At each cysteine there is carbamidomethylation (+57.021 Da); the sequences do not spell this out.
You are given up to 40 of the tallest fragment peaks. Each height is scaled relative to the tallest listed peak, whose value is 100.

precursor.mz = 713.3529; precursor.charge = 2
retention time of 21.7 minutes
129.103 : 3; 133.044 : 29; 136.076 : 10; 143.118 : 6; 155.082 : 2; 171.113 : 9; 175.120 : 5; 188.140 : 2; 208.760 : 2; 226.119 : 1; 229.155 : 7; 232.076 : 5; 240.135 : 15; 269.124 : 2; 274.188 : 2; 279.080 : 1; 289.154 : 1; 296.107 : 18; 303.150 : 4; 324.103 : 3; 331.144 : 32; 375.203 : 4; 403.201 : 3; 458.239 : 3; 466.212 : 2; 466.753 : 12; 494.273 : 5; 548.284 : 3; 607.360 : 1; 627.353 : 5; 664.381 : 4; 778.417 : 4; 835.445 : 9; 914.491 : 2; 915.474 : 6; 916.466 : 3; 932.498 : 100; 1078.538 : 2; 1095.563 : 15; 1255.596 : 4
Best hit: VACYPGNGLGYVR - confident, 99%
Calculated monoisotopic mass: 1424.6871 Da
Precursor mass error: +2.9 ppm
Share of listed intensity explained: 85%
Cleavages seen: 10 of 12
Species: Homo sapiens
Observed mass: 1424.691 Da
Cleavage: one end was not made by the enzyme
Assigned peaks:
129.103 : 3 = n/a; 133.044 : 29 = immonium C(cam); 136.076 : 10 = immonium Y; 143.118 : 6 = a2+; 155.082 : 2 = internal PG; 171.113 : 9 = b2+; 175.120 : 5 = y1+; 188.140 : 2 = n/a; 208.760 : 2 = n/a; 226.119 : 1 = n/a; 229.155 : 7 = n/a; 232.076 : 5 = internal AC; 240.135 : 15 = n/a; 269.124 : 2 = internal PGN; 274.188 : 2 = y2+; 279.080 : 1 = n/a; 289.154 : 1 = n/a; 296.107 : 18 = internal CY-CO; 303.150 : 4 = a3+; 324.103 : 3 = internal CY; 331.144 : 32 = b3+; 375.203 : 4 = n/a; 403.201 : 3 = n/a; 458.239 : 3 = y9-NH3++; 466.212 : 2 = n/a; 466.753 : 12 = y9++; 494.273 : 5 = y4+; 548.284 : 3 = y10++; 607.360 : 1 = y5+; 627.353 : 5 = n/a; 664.381 : 4 = y6+; 778.417 : 4 = y7+; 835.445 : 9 = y8+; 914.491 : 2 = n/a; 915.474 : 6 = y9-NH3+; 916.466 : 3 = n/a; 932.498 : 100 = y9+; 1078.538 : 2 = y10-NH3+; 1095.563 : 15 = y10+; 1255.596 : 4 = y11+

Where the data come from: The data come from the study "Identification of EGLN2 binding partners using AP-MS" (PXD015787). Derived from Homo sapiens. Experimental condition: material: cell lysate GST pull-down; extract: GST affinity purification, tryptic peptides. The proteins underwent trypsin digestion. Mass spectrometer Q Exactive, fragmentation HCD.